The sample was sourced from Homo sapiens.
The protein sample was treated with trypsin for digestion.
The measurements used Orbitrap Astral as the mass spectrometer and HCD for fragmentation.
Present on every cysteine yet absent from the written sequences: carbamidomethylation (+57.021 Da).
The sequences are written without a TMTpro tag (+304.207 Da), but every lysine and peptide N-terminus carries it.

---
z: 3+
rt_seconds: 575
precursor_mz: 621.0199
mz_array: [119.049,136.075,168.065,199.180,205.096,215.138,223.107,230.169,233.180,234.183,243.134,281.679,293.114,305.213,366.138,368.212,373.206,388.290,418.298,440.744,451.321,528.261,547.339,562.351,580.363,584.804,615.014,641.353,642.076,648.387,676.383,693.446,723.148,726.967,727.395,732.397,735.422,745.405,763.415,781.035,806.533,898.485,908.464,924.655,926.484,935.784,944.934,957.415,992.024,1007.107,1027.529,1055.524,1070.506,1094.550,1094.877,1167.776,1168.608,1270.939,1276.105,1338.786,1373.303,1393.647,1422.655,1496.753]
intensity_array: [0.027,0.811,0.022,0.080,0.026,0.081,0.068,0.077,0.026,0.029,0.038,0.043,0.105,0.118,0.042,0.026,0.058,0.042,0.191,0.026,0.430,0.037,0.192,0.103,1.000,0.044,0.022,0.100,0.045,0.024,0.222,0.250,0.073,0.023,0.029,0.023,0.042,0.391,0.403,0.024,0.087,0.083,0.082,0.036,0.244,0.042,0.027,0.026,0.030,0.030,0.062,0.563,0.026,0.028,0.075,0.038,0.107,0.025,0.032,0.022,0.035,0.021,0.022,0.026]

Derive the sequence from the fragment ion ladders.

A precursor at m/z 621.0199 with charge 3+ means a neutral mass of 1860.038 Da.

The y ladder begins at 19.018 (water plus a proton) and is read from the C-terminus:
y1 451.321: +432.303 = K(+304.21)
y2 580.363: +129.042 = E
y3 693.446: +113.083 = L/I
y4 806.533: +113.087 = L/I
Beyond the last y ion, up to the whole peptide (MH+): 1054.51 = an unread stretch

b ladder (N-terminus first), start = proton (1.007):
b1 418.298: +417.291 = L/I with the terminal +304.21
b2 547.339: +129.041 = E
b3 676.383: +129.044 = E
b4 763.415: +87.032 = S
b5 926.484: +163.069 = Y
b6 1055.524: +129.040 = E
b7 1168.608: +113.084 = L/I
End of the b ladder to MH+ - H2O: 674.43 = an unread stretch

The matched sequence, LEESYELIEK, has a theoretical mass of 1860.038 Da. Telling L from I takes more than these masses.

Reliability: confident
Fragment ions: y2 580.363 | immonium Y 136.075 | b6 1055.524 | y1 451.321 | b4 763.415 | b4-H2O 745.405 | y3 693.446 | b5 926.484 | b3 676.383 | b2 547.339 | b1 418.298 | tag ion 305.213 | b7 1168.608 | internal-YE 293.114 | y2-H2O 562.351 | y4 806.533 | a5 898.485 | b5-H2O 908.464 | internal-EL-CO 215.138 | a6 1027.529 | y2-H2O^2 281.679 | a4 735.422 | internal-EL 243.134 | a3 648.387 | precursor-H2O^3 615.014